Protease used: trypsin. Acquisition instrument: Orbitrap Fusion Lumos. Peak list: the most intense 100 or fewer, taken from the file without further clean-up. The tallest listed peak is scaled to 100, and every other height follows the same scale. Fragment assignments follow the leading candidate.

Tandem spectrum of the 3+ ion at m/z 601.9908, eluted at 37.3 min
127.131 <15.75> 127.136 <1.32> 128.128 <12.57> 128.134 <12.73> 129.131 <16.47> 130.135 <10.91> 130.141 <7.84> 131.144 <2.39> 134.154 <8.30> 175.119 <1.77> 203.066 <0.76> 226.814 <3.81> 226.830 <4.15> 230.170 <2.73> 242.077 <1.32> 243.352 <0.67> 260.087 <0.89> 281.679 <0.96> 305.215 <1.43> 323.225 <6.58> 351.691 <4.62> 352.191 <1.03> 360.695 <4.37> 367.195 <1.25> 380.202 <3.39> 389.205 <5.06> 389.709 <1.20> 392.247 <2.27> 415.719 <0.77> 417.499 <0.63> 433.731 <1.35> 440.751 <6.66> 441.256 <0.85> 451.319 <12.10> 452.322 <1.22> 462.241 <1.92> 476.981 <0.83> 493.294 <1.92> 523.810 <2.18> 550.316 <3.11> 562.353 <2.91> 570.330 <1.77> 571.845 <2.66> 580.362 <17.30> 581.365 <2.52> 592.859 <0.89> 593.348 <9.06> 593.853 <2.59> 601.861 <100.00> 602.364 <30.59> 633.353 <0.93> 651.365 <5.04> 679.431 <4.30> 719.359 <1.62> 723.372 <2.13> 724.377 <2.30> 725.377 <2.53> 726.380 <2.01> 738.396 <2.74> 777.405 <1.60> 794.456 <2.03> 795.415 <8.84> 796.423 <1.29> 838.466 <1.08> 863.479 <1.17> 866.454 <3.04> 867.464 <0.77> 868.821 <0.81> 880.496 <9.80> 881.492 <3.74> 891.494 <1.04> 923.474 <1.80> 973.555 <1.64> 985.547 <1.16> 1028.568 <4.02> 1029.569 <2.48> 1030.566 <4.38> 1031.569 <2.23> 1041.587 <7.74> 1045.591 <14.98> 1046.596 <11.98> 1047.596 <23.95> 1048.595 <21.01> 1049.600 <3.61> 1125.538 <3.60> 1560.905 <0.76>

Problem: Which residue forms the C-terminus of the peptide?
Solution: Lysine, written K.

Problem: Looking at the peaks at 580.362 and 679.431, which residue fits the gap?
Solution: Observed difference: 99.069. Matching residue: valine (V). Residue mass: 99.068.

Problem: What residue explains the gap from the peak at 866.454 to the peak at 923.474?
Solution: The difference is 57.020, which corresponds to glycine (G), residue mass 57.021.

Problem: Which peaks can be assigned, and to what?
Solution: 580.362: y2, 129.131: tag reporter, 127.131: tag reporter, 128.134: tag reporter, 128.128: tag reporter, 451.319: y1, 130.135: tag reporter, 795.415: b6, 134.154: tag reporter, 130.141: tag reporter, 651.365: b4, 679.431: y3, 1125.538: b10, 550.316: b3, 866.454: b7, 562.353: y2-H2O, 738.396: b5, 581.365: y2 M+1, 131.144: tag reporter, 392.247: b1, 794.456: y4, 493.294: b2, 923.474: b8, 777.405: b6-H2O, 305.215: cleaved tag, 127.136: tag reporter, 242.077: internal GSD-H2O, 796.423: b6 M+1, 452.322: y1 M+1, 863.479: y5-H2O, 281.679: y2-H2O^2, 633.353: b4-H2O, 260.087: internal GSD, 867.464: b7 M+1

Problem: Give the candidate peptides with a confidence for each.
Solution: [+304.2071]-STGTSGAGSDVEK[+304.2071] 0.99

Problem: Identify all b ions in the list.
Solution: b1, b2, b3, b4, b5, b6, b7, b8 and b10.

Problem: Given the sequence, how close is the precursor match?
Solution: Expected m/z 601.9908; deviation -0.1 ppm.

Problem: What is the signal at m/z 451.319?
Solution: m/z 451.319 = y1; the last residue (K), charge 1+.

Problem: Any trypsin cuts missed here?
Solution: No.